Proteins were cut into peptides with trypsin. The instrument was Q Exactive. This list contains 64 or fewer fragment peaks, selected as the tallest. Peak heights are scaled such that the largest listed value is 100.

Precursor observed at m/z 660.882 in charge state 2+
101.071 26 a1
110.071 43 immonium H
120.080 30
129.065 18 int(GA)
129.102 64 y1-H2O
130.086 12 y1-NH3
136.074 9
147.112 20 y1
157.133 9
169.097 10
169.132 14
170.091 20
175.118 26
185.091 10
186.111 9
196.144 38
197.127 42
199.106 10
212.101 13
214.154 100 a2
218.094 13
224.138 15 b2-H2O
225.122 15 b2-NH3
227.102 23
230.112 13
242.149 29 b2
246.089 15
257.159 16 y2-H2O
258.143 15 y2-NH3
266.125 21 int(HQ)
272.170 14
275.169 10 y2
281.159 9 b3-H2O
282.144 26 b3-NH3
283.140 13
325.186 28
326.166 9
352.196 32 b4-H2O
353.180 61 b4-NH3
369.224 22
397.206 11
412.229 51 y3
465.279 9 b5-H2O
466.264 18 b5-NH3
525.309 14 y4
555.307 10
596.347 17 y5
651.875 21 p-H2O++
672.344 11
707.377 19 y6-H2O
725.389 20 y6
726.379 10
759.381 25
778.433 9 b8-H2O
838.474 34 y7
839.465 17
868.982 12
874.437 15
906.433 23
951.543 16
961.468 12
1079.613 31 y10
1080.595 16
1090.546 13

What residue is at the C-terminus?
K (lysine).

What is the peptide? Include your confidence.
1. QIGALLEAIHQK	0.99